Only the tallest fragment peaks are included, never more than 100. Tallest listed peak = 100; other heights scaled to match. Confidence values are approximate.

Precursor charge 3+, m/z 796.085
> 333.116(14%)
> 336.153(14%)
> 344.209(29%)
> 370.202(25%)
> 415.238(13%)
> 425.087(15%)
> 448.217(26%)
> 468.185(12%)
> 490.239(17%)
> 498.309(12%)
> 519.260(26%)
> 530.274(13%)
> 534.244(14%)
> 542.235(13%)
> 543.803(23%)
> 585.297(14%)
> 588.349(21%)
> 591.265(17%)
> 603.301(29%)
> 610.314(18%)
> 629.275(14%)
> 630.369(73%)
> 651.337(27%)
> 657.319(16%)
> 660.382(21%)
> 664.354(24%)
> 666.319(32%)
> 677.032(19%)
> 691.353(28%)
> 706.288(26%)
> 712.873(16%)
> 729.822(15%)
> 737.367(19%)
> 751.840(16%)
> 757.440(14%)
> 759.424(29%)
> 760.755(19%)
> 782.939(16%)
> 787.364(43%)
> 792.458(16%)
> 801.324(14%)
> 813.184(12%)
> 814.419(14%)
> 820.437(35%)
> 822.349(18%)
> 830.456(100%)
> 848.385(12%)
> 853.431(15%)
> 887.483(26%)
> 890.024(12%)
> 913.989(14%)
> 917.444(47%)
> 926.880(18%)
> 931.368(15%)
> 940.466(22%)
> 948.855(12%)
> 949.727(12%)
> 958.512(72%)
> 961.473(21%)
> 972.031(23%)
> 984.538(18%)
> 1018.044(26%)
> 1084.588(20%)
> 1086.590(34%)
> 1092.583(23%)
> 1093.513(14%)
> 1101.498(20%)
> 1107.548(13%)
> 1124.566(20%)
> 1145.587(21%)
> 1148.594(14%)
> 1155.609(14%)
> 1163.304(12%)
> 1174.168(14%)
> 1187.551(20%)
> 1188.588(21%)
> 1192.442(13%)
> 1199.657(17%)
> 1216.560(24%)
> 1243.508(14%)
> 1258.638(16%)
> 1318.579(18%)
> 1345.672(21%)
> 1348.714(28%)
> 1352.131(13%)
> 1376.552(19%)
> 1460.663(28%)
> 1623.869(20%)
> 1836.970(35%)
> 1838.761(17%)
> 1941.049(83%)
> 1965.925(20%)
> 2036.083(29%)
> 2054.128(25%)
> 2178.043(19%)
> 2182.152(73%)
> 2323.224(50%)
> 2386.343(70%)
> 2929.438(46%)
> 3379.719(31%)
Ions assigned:
- 759.42: y7
- 830.46: y8 +A
- 958.51: y9 +Q
- 1086.59: y10 +Q
- 543.80: y10++
- 1199.66: y11 +L
- 664.35: y12++ +Q
- 1941.05: y17
- 2054.13: y18 +L
- 2182.15: y19 +Q
- 1187.55: b10
- 814.42: b14++
- 2036.08: y18-H2O
Sequence: GM[Oxidation]QLEDLKQQLQQAEEALVAK (90%)
Modifications: oxidation on M2
Formula: C101H172N28O36S
Calculated mass: 2385.2210 Da
Bonds covered: 9 of 20
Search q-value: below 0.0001
From protein: NF-kappa-B essential modulator (IKBKG, Q9Y6K9)
Protein positions: 257-277
Taxon: Homo sapiens
Precursor neutral mass: 2385.233 Da
Residues the ladder does not order: G1-M2, E5-Q9, E15-K21

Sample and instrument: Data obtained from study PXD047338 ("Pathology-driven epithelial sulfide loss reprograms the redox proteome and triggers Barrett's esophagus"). Source organism: Homo sapiens. The sample: material: esophageal biopsy. Digested with trypsin. Spectrometer: timsTOF Pro 2.